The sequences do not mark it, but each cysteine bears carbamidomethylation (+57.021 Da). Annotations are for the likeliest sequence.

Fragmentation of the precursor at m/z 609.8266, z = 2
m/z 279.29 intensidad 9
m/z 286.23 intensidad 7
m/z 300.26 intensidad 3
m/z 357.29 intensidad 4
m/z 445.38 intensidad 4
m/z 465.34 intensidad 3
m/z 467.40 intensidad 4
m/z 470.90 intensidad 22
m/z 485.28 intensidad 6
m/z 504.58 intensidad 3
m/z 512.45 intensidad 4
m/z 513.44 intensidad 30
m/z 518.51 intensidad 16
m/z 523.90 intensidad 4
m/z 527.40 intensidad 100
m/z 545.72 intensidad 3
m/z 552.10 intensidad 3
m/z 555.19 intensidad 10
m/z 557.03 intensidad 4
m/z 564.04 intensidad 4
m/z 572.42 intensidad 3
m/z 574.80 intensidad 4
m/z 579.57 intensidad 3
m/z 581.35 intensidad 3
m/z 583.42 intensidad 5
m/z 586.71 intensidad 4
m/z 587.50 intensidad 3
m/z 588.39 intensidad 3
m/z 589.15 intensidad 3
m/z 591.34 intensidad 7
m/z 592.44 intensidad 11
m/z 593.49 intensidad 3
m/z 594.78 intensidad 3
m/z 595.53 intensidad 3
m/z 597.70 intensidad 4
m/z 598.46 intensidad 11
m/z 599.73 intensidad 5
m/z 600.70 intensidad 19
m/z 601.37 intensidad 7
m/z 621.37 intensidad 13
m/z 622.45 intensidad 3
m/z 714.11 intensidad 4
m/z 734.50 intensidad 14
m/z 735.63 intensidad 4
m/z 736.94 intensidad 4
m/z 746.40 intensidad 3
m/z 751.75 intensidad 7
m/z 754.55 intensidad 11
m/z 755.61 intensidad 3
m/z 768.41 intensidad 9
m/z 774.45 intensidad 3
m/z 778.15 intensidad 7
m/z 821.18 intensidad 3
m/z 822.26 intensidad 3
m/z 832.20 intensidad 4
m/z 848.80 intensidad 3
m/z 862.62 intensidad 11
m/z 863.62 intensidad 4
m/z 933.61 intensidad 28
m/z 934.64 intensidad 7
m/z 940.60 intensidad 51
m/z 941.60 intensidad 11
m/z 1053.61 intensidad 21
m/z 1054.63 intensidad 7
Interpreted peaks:
- 279.29: y(2)
- 465.34: y(4)
- 621.37: y(5)
- 734.50: y(6)
- 862.62: y(7)
- 933.61: y(8)
- 523.90: y(9)++
- 286.23: b(3)
- 357.29: b(4)
- 485.28: b(5)
- 598.46: b(6)
- 754.55: b(7)
- 940.60: b(9)
- 470.90: b(9)++
- 1053.61: b(10)
- 527.40: b(10)++
- 581.35: b(6)-NH3
- 600.70: p-H2O++
- 622.45: y(5) isotope
- 735.63: y(6) isotope
- 755.61: b(7) isotope
- 863.62: y(7) isotope
- 934.64: y(8) isotope
- 941.60: b(9) isotope
- 1054.63: b(10) isotope
Possible identities:
#1 DGIAQIRGEIF: 99%
Chemical formula: C54H87N15O17
Calculated monoisotopic mass: 1217.6404 Da
Precursor mass error: -1.5 ppm
Matched intensity: 64%
Bond coverage: 8 of 10
Protein match: 72 kDa type IV collagenase (MMP2, P08253)
Protein positions: 476-486
Organism: Homo sapiens

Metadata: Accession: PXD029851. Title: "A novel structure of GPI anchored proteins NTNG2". Biological source: Homo sapiens. Recorded for this sample: strain: Expi293F; material: purified protein from PI-PLC-released cell supernatant; genotype: transient expression of HA-NTNG2; extract: HA affinity purification, in-gel chymotrypsin digest. Enzyme used for proteolysis: chymotrypsin. MS instrument: LTQ Orbitrap Velos. Low-resolution MS/MS; allow 0.5 m/z on fragment masses.